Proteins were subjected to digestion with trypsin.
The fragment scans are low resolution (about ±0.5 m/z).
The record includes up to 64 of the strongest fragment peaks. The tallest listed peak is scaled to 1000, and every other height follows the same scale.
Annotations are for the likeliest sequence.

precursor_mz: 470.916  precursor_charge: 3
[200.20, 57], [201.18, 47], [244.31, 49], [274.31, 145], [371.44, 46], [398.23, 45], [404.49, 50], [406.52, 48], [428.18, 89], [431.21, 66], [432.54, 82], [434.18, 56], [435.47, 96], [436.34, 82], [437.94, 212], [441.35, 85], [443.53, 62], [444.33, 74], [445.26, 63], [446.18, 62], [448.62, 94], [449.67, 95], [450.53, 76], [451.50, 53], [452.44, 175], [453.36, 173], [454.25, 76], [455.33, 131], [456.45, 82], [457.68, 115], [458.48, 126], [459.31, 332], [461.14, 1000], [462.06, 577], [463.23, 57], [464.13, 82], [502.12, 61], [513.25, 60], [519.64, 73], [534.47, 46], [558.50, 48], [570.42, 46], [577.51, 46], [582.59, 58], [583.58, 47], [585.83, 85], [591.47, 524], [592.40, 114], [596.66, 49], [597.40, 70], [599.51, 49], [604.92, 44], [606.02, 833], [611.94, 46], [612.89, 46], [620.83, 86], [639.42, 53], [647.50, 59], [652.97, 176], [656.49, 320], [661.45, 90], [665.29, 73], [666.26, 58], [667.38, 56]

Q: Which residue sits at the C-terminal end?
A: Arginine, symbol R.

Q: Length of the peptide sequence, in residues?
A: Length: 13 residues.

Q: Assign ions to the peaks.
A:
  639.42 y5
  606.02 y11 2+
  656.49 y12 2+
  455.33 b9 2+

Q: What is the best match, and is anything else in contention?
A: VTGDLTGKHPTER (confidence 0.99)

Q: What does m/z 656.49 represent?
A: m/z 656.49 is identified as y12 2+, representing the last 12 residues (TGDLTGKHPTER), charge 2+.